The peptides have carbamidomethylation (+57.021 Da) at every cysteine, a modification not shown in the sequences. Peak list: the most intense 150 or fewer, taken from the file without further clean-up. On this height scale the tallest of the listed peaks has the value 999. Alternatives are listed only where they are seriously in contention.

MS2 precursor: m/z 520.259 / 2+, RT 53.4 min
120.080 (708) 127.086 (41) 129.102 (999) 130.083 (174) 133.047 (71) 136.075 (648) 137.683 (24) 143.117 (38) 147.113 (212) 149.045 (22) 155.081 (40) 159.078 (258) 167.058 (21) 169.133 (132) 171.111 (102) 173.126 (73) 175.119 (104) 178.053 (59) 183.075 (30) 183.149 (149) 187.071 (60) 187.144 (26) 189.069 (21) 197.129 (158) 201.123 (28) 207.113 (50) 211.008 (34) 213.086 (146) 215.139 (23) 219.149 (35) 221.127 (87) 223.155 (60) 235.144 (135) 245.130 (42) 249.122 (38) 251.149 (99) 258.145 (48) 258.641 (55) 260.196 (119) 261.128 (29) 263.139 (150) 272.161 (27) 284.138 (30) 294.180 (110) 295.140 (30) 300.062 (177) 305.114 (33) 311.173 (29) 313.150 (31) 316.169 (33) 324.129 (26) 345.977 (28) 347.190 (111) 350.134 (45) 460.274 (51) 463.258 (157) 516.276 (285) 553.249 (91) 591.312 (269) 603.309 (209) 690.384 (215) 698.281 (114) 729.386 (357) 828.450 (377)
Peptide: DAYVMIAEK (confidence 99%)
Modified residues: none | Elemental formula: C46H74N10O15S | Monoisotopic mass: 1038.5056 Da | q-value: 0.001 | From protein: Phosphatidylinositol 3,4,5-trisphosphate-dependent Rac exchanger 1 protein (Prex1, Q69ZK0) | Position in protein: 399-407 | Stretches of unproven order: D1-A2, A7-E8
Matched peaks:
| m/z | ion |
|---|---|
| 147.113 | y1 |
| 347.190 | y3 |
| 460.274 | y4 |
| 591.312 | y5 |
| 690.384 | y6 |
| 187.071 | b2 |
| 350.134 | b3 |
| 129.102 | y1-H2O |
| 258.145 | y2-H2O |
| 159.078 | a2 |
| 316.169 | internal MIA |
| 136.075 | imm Y |

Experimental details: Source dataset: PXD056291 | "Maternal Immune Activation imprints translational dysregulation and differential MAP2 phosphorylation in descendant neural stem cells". Organism of origin: Mus musculus. The sample: material: neural stem cell line from fetal forebrain. Protease used: trypsin. The mass spectrometer used for acquisition was Q Exactive.